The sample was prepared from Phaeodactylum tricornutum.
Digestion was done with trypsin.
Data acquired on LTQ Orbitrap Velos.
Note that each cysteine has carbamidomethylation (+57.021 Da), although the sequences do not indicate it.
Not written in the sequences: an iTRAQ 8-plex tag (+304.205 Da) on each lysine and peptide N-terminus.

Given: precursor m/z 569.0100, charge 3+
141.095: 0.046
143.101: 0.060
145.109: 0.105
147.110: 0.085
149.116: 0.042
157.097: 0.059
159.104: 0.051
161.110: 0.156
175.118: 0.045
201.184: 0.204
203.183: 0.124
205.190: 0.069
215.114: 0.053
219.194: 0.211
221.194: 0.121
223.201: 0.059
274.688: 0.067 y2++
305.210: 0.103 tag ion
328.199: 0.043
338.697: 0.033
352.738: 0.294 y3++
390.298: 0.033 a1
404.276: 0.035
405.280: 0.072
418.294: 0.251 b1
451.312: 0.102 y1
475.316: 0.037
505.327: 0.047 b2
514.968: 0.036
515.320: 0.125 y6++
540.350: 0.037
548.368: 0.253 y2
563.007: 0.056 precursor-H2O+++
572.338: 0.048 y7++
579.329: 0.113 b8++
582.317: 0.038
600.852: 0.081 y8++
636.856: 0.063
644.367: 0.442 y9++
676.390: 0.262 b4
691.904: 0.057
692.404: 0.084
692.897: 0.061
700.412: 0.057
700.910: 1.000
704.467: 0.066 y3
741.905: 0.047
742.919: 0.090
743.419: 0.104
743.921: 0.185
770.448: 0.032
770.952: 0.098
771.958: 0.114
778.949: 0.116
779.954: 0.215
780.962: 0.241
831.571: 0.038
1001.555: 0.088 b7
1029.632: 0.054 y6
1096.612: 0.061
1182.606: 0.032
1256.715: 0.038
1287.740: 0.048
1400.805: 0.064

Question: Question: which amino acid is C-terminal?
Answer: K = lysine.

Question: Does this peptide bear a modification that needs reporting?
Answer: No modification to report.

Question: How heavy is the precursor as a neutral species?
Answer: 1704.008 Da [(m/z − 1.00728) × 3].

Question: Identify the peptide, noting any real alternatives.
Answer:
* LSGNPLDRPK (prob. 0.99)

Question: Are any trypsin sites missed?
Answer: Count: 0.

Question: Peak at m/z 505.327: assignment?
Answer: The ion at m/z 505.327 is b2, corresponding to the first 2 residues (LS), charge 1+.

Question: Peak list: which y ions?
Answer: y1, y2, y3, y6, y7, y8 and y9.